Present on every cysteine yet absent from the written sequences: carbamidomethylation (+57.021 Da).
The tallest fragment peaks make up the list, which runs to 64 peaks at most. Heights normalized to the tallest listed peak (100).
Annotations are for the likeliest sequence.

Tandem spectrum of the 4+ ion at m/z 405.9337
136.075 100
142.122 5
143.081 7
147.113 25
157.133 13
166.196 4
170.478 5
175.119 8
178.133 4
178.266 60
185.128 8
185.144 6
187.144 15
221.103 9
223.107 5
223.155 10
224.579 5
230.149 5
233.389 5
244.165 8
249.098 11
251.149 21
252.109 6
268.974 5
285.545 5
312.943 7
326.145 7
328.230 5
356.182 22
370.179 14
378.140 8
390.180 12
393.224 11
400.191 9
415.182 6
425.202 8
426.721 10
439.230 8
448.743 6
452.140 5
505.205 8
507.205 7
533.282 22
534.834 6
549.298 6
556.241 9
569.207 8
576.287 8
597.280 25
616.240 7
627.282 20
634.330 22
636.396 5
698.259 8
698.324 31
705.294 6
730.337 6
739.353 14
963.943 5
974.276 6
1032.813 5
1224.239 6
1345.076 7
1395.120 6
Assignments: 136.075 Imm-Y, 147.113 y1, 223.107 a2, 230.149 y2-CH4SO, 326.145 int. STH, 370.179 b6^2, 390.180 y3-CH4SO, 426.721 b7^2, 439.230 int. STHL, 505.205 y4-CH4SO, 569.207 y4, 739.353 b6
Best candidate: YSTHLHLAEDCM[Oxidation]K, probability 0.90
Modifications: oxidation on M12; Molecular formula: C68H105N19O23S2; Calculated mass: 1619.7072 Da; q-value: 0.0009; Residues whose order the peaks leave open: Y1-H6, A8-E9, D10-M12

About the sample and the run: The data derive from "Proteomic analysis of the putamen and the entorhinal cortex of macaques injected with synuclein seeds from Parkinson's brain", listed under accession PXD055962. Recorded for this sample: organism: Papio (baboon). Enzyme: trypsin. Mass spectrometer: Orbitrap Fusion Lumos. Fragmentation method: HCD.